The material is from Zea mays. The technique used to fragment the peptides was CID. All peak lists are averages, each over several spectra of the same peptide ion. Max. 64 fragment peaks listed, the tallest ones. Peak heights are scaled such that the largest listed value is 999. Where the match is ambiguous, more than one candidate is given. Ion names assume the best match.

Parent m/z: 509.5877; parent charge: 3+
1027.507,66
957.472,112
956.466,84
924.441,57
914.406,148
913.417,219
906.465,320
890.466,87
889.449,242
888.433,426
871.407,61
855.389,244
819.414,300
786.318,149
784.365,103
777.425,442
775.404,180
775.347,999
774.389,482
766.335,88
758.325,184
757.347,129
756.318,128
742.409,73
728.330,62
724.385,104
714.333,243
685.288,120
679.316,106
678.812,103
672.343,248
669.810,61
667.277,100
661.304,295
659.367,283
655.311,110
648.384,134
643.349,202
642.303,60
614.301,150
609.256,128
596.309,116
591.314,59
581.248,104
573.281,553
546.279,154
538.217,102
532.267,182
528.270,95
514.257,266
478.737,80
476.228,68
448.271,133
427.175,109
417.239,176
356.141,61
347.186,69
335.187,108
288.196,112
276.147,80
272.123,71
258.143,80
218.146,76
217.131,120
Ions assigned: 218.146 -> y(2); 347.186 -> y(3); 476.228 -> y(4); 573.281 -> y(5); 672.343 -> y(6); 819.414 -> y(7); 956.466 -> y(8); 478.737 -> y(8)^2+; 1027.507 -> y(9); 514.257 -> y(9)^2+; 614.301 -> y(11)^2+; 678.812 -> y(12)^2+; 714.333 -> y(13)^2+; 855.389 -> b(8); 669.810 -> y(12)-H2O^2+; 272.123 -> int AEA; 356.141 -> int PEE; 427.175 -> int PEEA; 679.316 -> y(12)^2+ M+1
Ranked matches:
* VAEAEAHFVPEEAK, probability 99%
Calculated monoisotopic mass: 1525.7413 Da